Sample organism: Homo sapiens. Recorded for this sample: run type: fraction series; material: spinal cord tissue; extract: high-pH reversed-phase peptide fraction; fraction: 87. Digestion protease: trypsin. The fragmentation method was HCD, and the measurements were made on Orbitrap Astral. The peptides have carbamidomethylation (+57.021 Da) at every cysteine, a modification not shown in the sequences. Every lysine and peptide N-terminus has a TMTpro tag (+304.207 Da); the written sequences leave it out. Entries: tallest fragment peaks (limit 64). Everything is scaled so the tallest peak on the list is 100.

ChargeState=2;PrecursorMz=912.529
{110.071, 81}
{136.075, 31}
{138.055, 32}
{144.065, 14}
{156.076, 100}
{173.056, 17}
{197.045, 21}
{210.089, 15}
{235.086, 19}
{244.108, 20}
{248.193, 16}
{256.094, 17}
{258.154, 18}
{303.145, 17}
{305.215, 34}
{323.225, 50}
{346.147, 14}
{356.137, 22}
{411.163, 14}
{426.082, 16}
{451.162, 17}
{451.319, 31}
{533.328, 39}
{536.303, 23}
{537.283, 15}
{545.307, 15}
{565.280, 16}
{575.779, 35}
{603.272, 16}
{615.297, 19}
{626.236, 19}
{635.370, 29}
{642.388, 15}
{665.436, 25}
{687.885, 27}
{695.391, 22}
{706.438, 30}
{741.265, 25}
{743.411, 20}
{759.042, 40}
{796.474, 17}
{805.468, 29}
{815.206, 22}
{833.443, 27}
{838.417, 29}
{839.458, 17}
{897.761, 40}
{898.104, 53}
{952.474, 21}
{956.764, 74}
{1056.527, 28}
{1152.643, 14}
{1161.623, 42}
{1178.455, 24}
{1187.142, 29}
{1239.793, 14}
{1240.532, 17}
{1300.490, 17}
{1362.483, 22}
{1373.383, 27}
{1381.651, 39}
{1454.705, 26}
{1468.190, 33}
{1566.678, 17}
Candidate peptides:
1. IDHYVVEVNK | fairly confident, 90%
Calculated mass: 1823.0438 Da; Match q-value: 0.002; From protein: Rabenosyn-5 (RBSN, Q9H1K0); Residues: 114-123; Taxon: Homo sapiens; Stretches of unproven order: I1-D2, H3-Y4, V5-N9
Marked peaks:
| m/z | ion |
|---|---|
| 110.071 | imm H |
| 136.075 | imm Y |
| 305.215 | cleaved tag |
| 451.319 | y_1 |
| 533.328 | b_2 |
| 642.388 | a_3 |
| 833.443 | b_4 |